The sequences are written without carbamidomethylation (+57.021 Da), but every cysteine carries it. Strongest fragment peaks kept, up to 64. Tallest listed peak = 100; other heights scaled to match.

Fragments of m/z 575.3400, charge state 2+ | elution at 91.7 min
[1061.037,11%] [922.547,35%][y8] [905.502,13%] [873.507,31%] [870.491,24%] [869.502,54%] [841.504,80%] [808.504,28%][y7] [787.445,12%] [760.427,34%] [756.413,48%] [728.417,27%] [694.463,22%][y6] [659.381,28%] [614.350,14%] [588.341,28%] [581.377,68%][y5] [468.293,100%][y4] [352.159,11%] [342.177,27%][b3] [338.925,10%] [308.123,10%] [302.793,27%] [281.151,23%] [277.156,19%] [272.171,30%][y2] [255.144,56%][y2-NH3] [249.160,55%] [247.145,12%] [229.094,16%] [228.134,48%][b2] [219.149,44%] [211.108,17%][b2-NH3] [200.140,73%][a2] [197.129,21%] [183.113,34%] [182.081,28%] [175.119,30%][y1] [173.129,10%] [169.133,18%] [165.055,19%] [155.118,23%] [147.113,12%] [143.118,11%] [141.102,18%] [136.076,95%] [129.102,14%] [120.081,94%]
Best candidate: NLNNILPVPR (confidence 0.99)
Formula: C51H88N16O14

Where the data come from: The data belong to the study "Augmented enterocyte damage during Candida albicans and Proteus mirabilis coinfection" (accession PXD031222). Species in the dataset: Candida albicans and Proteus mirabilis HI4320. Pellets were bead-beaten in SDS lysis buffer; supernatants were concentrated on C4 SPE. Proteins were reduced, alkylated, acetone-precipitated and digested with trypsin/LysC. Nano-LC on a 50 cm C18 column, positive ESI, Q Exactive HF data-dependent Top15 HCD, label-free. Sample details: strain: HI4320; medium: KBM cell culture medium; treatment: none (unconditioned medium); time: 5 h. Proteolysis was carried out with trypsin. Spectra were acquired on Q Exactive HF.